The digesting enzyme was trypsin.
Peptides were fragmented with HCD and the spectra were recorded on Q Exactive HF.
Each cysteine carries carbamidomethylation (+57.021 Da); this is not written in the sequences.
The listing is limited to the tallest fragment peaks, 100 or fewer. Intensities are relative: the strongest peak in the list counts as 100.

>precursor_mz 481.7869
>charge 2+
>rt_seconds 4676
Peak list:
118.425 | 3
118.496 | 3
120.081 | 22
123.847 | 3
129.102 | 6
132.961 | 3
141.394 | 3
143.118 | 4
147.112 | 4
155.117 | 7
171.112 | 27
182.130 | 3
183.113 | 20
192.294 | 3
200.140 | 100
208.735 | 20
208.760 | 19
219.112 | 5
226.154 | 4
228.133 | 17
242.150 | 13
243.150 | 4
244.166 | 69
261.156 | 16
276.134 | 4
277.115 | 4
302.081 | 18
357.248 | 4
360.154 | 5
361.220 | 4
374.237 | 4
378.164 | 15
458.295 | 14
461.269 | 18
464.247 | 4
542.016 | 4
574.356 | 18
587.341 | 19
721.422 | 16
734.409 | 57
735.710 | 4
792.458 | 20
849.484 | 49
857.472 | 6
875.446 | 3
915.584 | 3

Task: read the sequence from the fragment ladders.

The 2+ precursor ion, m/z 481.7869, has neutral mass 961.559 Da.

The y series is read from the C-terminus and starts from water plus a proton (19.018):
y1 147.112: +128.094 = K
y2 261.156: +114.044 = N
y3 374.237: +113.081 = L/I
y4 461.269: +87.032 = S
y5 574.356: +113.087 = L/I
y6 721.422: +147.066 = F
y7 792.458: +71.036 = A
y8 849.484: +57.026 = G
Gap from the last y ion to MH+: 113.08 = L/I

Series: b; read from: N-terminus; start: a proton (1.007):
b2 171.112: +170.105 = possibly A + V, or G + L/I (order not shown)
b3 242.150: +71.038 = A

The matched sequence, IGAFLSLNK, has a theoretical mass of 961.560 Da. Caveat: nothing in these steps tells L from I.

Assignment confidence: 99%
Peak identities: 120.08 [Imm-F], 129.10 [y(1)-H2O], 143.12 [a(2)], 147.11 [y(1)], 171.11 [b(2)], 242.15 [b(3)], 261.16 [y(2)], 276.13 [internal GAF], 361.22 [y(6)^2+], 374.24 [y(3)], 461.27 [y(4)], 574.36 [y(5)], 721.42 [y(6)], 792.46 [y(7)], 849.48 [y(8)]
Further peaks fit a co-eluting peptide: NLFETLPK, 2+, precursor 481.27. Ions: 228.13 [b(2)], 244.17 [y(2)], 357.25 [y(3)], 458.30 [y(4)], 587.34 [y(5)], 734.41 [y(6)]